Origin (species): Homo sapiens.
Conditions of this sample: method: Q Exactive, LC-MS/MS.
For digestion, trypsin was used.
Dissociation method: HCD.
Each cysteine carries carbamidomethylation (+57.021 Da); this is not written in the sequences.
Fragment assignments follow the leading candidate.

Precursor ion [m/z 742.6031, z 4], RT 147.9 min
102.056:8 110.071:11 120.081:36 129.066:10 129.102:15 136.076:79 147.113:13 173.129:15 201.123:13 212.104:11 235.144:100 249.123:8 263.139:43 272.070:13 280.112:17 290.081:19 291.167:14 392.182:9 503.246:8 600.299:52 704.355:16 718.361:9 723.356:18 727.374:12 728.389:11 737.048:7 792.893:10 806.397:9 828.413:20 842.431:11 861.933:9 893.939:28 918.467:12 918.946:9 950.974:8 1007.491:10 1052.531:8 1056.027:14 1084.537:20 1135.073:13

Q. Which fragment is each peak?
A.
| m/z | ion |
|---|---|
| 147.113 | y1 +K |
| 291.167 | y3 +SG |
| 503.246 | y5 +PD |
| 600.299 | y6 +P |
| 728.389 | y7 +K |
| 842.431 | y8 +N |
| 727.374 | y13++ |
| 792.893 | y14++ +M |
| 828.413 | y15++ +A |
| 893.939 | y16++ +M |
| 1007.491 | y18++ +NI |
| 1056.027 | y19++ +P |
| 704.355 | y19+++ |
| 1084.537 | y20++ +G |
| 723.356 | y20+++ |
| 1135.073 | y21++ +T |
| 263.139 | b2 +YV |
| 392.182 | b3 +E |
| 129.102 | y1-H2O |
| 718.361 | y13-H2O++ |
| 861.933 | y16-CH4SO++ |
| 1052.531 | y20-CH4SO++ |
| 235.144 | a2 |
| 212.104 | int. PN |
| 249.123 | int. FT |
| 272.070 | int. EC-H2O |
| 290.081 | int. EC |
| 102.056 | imm(E) |
| 110.071 | imm(H) |
| 120.081 | imm(F) |
| 136.076 | imm(Y) |

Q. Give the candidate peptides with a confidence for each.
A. {"YVECFTGPNIMAMHTM[Oxidation]LINKPPDSGK": "very likely", "YVECFTGPNIMAM[Oxidation]HTMLINKPPDSGK": "long shot"}
These differ only in where the modification sits.

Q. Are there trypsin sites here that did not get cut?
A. No missed cleavages.

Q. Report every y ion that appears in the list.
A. y1, y3, y5, y6, y7, y8, y13, y14, y15, y16, y18, y19, y20 and y21.

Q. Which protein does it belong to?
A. Phytanoyl-CoA dioxygenase, peroxisomal (PHYH, O14832), residues 142 to 167.

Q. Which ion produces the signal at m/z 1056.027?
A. The peak at m/z 1056.027 is the ion y19++, which here means the last 19 residues (PNIMAMHTMLINKPPDSGK), charge 2+.